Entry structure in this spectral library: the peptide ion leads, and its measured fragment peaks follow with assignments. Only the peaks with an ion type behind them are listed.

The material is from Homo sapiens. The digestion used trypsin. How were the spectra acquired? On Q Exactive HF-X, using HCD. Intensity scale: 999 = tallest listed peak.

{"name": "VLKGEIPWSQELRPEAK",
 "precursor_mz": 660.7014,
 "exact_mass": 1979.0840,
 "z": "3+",
 "m_z": [147.113, 159.091, 185.164, 187.070, 201.123, 213.159, 216.097, 218.150, 242.186, 256.144, 284.138, 315.165, 428.249, 444.242, 589.985, 600.353, 627.673, 640.398, 670.851, 713.431, 727.386, 811.416, 820.423, 842.464, 884.470, 970.522, 1057.567, 1243.634, 1340.688],
 "rel": [311, 316, 559, 102, 234, 163, 92, 382, 112, 101, 120, 115, 220, 121, 491, 96, 140, 163, 999, 102, 189, 81, 599, 99, 526, 141, 262, 93, 305],
 "assignment": ["y1", "imm(W)", "a2", "internal GE", "y2-NH3", "b2", "internal SQ", "y2", "internal LK", "internal PW-CO", "internal PW", "internal KGE", "internal LKGE", "y4", "y15^3", "y5", "y16^3", "b6", "y11^2", "y6", "y12^2", "y14-H2O^2", "y14^2", "y7", "y15^2", "y8", "y9", "y10", "y11"]}
Posterior probability: 99%

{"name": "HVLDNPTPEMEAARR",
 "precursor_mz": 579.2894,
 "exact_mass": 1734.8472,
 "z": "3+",
 "m_z": [175.119, 185.166, 209.140, 213.160, 237.134, 332.208, 350.219, 367.191, 465.245, 471.728, 480.240, 570.281, 570.776, 573.291, 636.312, 693.824, 750.366, 799.900, 959.470],
 "rel": [257, 54, 905, 35, 600, 111, 36, 66, 65, 42, 189, 56, 47, 44, 585, 153, 999, 359, 153],
 "assignment": ["y1", "internal VL-CO", "a2", "internal VL", "b2", "b3-H2O", "b3", "y6^2", "b4", "y8-NH3^2", "y8^2", "y10-H2O^2", "y10-NH3^2", "precursor-H2O^3", "y11^2", "y12^2", "y13^2", "y14^2", "y8"]}
Posterior probability: 99%